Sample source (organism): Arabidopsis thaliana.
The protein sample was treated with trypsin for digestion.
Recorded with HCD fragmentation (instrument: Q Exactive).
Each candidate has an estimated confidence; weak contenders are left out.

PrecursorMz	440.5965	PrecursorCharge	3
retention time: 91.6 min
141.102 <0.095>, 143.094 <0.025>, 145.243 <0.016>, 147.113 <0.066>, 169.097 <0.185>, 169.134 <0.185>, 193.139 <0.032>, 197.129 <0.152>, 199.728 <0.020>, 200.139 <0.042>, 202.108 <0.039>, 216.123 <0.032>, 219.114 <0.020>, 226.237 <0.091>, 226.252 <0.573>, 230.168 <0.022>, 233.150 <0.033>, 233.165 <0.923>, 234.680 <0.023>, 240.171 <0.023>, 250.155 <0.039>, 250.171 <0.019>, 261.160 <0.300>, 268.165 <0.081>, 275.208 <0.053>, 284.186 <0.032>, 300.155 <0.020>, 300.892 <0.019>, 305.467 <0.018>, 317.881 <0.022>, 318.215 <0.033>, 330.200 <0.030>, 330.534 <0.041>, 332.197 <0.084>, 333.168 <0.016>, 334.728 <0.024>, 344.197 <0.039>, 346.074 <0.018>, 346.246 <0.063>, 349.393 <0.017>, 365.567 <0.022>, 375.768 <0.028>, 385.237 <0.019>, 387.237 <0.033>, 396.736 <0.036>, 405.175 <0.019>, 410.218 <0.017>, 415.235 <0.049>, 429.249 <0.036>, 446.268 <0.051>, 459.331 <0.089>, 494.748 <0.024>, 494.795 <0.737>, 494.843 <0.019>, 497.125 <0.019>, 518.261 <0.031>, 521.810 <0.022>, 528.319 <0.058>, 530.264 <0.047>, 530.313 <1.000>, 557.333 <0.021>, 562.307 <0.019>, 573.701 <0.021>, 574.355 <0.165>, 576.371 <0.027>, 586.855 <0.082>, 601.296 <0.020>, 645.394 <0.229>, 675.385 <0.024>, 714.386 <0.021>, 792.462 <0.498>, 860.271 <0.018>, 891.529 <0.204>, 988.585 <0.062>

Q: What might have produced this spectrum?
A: FIAPVFADLAKK (99%)

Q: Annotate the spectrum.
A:
y1: 147.113
y2: 275.208
y3: 346.246
y4: 459.331
y4(2+): 230.168
y5: 574.355
y6: 645.394
y7: 792.462
y7(2+): 396.736
y8: 891.529
y8(2+): 446.268
y9: 988.585
y9(2+): 494.795
y9(3+): 330.200
y10(2+): 530.313
y11(2+): 586.855
b2: 261.160
b3: 332.197
b4: 429.249
b5: 528.319
b6: 675.385
y5-17: 557.333
a2: 233.165
internal-AP-28: 141.102
internal-AP: 169.097
internal-PV-28: 169.134
internal-PV: 197.129
internal-AK: 200.139
internal-FA: 219.114
internal-APV: 268.165
internal-ADL: 300.155
internal-PVF: 344.197
internal-APVF: 415.235
internal-PVFAD: 530.264